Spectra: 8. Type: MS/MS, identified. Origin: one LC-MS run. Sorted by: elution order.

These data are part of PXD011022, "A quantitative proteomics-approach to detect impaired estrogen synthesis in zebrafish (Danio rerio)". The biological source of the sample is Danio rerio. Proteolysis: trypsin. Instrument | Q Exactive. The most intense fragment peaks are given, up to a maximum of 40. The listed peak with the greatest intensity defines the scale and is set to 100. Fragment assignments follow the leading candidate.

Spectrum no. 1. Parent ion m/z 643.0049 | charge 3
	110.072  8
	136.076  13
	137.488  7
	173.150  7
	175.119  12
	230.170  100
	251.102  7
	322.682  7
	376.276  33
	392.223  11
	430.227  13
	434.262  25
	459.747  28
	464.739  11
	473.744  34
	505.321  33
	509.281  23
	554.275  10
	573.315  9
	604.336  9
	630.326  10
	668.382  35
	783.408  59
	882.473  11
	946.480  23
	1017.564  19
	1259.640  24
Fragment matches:
- y1 +K[TMT6plex], 376.276
- y2 +E, 505.321
- y3 +Y, 668.382
- y4 +D, 783.408
- y5 +V, 882.473
- b3^2+ +[TMT6plex]-REE, 322.682
- b5^2+ +QS, 430.227
- b6 +S, 946.480
- b6^2+, 473.744
- b9 +VVD, 1259.640
- b9^2+, 630.326
- b6-H2O^2+, 464.739
- immonium Y, 136.076
- intact tag, 230.170
Best candidate: [TMT6plex]-REEQSSVVDYEK[TMT6plex]
Probability correct: 99%
Alternative assignments: nothing close
PTMs: a TMT 6/10/11-plex tag on the N-terminus and a TMT 6/10/11-plex tag on K12 | From protein: Annexin (anxa2b, A8E5G1)

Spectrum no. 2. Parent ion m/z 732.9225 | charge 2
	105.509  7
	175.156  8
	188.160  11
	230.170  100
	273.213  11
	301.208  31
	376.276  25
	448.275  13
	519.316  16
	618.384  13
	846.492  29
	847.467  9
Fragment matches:
- y1 +K[TMT6plex], 376.276
- y5, 847.467
- b1 +[TMT6plex]-A, 301.208
- b2 +F, 448.275
- b3 +A, 519.316
- b4 +V, 618.384
- b6 +ID, 846.492
- a1, 273.213
- intact tag, 230.170
Best candidate: [TMT6plex]-AFAVIDQDK[TMT6plex]
Probability correct: 99%
Alternative assignments: nothing close
PTMs: a TMT 6/10/11-plex tag on the N-terminus and a TMT 6/10/11-plex tag on K9 | From protein: Parvalbumin (pvalb3, Q7ZT36)

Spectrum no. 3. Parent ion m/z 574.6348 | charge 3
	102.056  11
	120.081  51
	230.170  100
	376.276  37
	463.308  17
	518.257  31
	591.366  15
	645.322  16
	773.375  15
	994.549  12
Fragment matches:
- y1 +K[TMT6plex], 376.276
- y2 +S, 463.308
- y4 +GA, 591.366
- b3 +[TMT6plex]-NWD, 645.322
- b5 +AG, 773.375
- immonium F, 120.081
- intact tag, 230.170
Best candidate: [TMT6plex]-NWDAGFGGPGASK[TMT6plex]
Probability correct: 90%
Alternative assignments: nothing close
PTMs: a TMT 6/10/11-plex tag on the N-terminus and a TMT 6/10/11-plex tag on K13 | From protein: Carboxypeptidase A4 (cpa4, Q6GMH9)

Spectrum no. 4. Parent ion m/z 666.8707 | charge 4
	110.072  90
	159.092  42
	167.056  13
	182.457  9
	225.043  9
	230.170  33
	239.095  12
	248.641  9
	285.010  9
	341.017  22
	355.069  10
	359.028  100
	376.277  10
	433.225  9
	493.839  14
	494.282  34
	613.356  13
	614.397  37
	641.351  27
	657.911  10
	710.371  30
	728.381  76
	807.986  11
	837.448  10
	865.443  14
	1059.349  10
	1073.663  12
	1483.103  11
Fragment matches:
- y1 +K[TMT6plex], 376.277
- y5^2+, 493.839
- y8^2+ +PGS, 614.397
- y9^2+ +S, 657.911
- b2 +[TMT6plex]-TY, 494.282
- b3 +F, 641.351
- b4 +S, 728.381
- b5 +H, 865.443
- b5^2+, 433.225
- b4-H2O, 710.371
- a3, 613.356
- a5, 837.448
- immonium H, 110.072
- immonium W, 159.092
- intact tag, 230.170
Best candidate: [TMT6plex]-TYFSHWADLSPGSGPVK[TMT6plex]K[TMT6plex]
Probability correct: 90%
Alternative assignments: nothing close
PTMs: a TMT 6/10/11-plex tag on the N-terminus, a TMT 6/10/11-plex tag on K17 and a TMT 6/10/11-plex tag on K18 | From protein: Hemoglobin subunit alpha (hbaa1, Q90487)

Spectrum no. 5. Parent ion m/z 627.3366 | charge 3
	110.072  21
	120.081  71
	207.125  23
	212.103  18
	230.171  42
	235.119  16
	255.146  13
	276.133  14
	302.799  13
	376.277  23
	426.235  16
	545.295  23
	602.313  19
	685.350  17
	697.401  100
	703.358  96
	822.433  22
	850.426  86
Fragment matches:
- y6, 697.401
- b2 +[TMT6plex]-WE, 545.295
- b3 +G, 602.313
- b4 +T, 703.358
- b5 +F, 850.426
- y2-NH3, 255.146
- b4-H2O, 685.350
- a5, 822.433
- int PH-CO, 207.125
- int PN, 212.103
- int PH, 235.119
- int PNIT, 426.235
- immonium H, 110.072
- immonium F, 120.081
- intact tag, 230.171
Best candidate: [TMT6plex]-WEGTFPHVPNITPR
Probability correct: 90%
Alternative assignments: nothing close
PTMs: a TMT 6/10/11-plex tag on the N-terminus | From protein: Plasminogen (plg, F1Q890)

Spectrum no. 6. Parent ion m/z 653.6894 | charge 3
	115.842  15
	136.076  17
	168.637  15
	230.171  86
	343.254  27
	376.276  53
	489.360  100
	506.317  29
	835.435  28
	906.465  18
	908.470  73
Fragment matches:
- y1 +K[TMT6plex], 376.276
- y2 +I, 489.360
- b1 +[TMT6plex]-L, 343.254
- b2 +Y, 506.317
- b5 +TWD, 908.470
- immonium Y, 136.076
- intact tag, 230.171
Best candidate: [TMT6plex]-LYTWDPNSTYIK[TMT6plex]
Probability correct: 90%
Alternative assignments: nothing close
PTMs: a TMT 6/10/11-plex tag on the N-terminus and a TMT 6/10/11-plex tag on K12 | From protein: Cytoplasmic aconitate hydratase (aco1, F1QM42)

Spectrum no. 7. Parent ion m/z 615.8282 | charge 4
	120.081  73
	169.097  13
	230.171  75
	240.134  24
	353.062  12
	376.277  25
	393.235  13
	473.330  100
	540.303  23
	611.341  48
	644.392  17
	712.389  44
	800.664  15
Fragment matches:
- y1 +K[TMT6plex], 376.277
- y2 +P, 473.330
- y4 +GN, 644.392
- b1 +[TMT6plex]-Y, 393.235
- b2 +F, 540.303
- b3 +A, 611.341
- b4 +T, 712.389
- int PA, 169.097
- int PAA, 240.134
- immonium F, 120.081
- intact tag, 230.171
Best candidate: [TMT6plex]-YFATFGNLSSPAAIM[Oxidation]GNPK[TMT6plex]
Probability correct: 90%
Alternative assignments: nothing close
PTMs: a TMT 6/10/11-plex tag on the N-terminus, oxidation on M15 and a TMT 6/10/11-plex tag on K19

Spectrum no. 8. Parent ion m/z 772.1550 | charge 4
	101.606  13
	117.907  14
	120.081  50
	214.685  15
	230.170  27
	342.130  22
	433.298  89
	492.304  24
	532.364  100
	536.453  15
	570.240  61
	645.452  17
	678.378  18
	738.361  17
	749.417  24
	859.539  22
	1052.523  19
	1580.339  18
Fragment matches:
- y2 +GK[TMT6plex], 433.298
- y3 +V, 532.364
- y4 +I, 645.452
- y6 +DV, 859.539
- b2 +[TMT6plex]-YV, 492.304
- b3 +W, 678.378
- b4 +A, 749.417
- b7 +SSE, 1052.523
- int PDE, 342.130
- int PDEID, 570.240
- immonium F, 120.081
- intact tag, 230.170
Best candidate: [TMT6plex]-YVWASSEGGTFSGITPDEIDVIVGK[TMT6plex]
Probability correct: 90%
Alternative assignments: nothing close
PTMs: a TMT 6/10/11-plex tag on the N-terminus and a TMT 6/10/11-plex tag on K25 | From protein: Profilin (pfn2a, Q7ZVJ0)